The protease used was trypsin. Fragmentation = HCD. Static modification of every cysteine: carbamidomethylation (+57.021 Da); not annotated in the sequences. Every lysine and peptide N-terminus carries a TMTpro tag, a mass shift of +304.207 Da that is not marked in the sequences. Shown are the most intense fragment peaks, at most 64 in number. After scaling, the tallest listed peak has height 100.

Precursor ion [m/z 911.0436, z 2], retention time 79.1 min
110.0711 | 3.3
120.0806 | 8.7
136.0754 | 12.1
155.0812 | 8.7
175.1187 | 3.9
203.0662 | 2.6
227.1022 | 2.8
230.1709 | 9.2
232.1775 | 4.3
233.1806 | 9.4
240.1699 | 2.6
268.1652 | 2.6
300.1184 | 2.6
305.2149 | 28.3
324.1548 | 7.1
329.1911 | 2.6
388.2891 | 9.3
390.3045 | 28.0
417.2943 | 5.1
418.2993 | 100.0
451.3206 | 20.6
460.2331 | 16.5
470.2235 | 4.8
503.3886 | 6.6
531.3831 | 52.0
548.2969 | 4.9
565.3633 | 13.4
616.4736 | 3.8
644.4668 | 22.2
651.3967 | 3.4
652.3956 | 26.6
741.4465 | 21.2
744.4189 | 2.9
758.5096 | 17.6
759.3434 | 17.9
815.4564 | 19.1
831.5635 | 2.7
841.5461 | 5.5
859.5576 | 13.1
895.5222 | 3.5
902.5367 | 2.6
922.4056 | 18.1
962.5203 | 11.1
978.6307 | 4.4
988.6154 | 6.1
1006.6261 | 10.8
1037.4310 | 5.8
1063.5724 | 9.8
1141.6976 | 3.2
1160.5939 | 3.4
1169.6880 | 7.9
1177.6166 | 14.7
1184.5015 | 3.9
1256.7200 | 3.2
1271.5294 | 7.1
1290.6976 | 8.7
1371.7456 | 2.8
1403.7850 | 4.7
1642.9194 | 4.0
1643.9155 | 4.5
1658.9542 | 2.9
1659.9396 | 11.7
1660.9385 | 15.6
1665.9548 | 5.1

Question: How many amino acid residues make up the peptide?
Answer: It has 10 residues.

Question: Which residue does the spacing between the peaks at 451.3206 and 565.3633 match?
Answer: Subtraction gives 114.0427, which matches the residue mass of asparagine (N) (114.0429).

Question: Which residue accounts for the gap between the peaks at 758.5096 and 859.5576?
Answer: Gap: 101.0480 | Match: threonine (T) | Residue mass: 101.0477

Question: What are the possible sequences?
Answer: LIINTFYSNK (prob. 99%)

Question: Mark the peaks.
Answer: 120.08 (imm F); 136.08 (imm Y); 305.21 (tag ion); 390.30 (a1); 418.30 (b1); 451.32 (y1); 503.39 (a2); 531.38 (b2); 565.36 (y2); 616.47 (a3); 644.47 (b3); 652.40 (y3); 758.51 (b4); 815.46 (y4); 831.56 (a5); 841.55 (b5-H2O); 859.56 (b5); 902.54 (p-NH3 2+); 962.52 (y5); 978.63 (a6); 988.62 (b6-H2O); 1006.63 (b6); 1063.57 (y6); 1141.70 (a7); 1160.59 (y7-NH3); 1169.69 (b7); 1177.62 (y7); 1256.72 (b8); 1290.70 (y8); 1403.79 (y9)

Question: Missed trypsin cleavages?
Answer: Missed sites: 0.

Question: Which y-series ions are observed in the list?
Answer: y1, y2, y3, y4, y5, y6, y7, y8 and y9.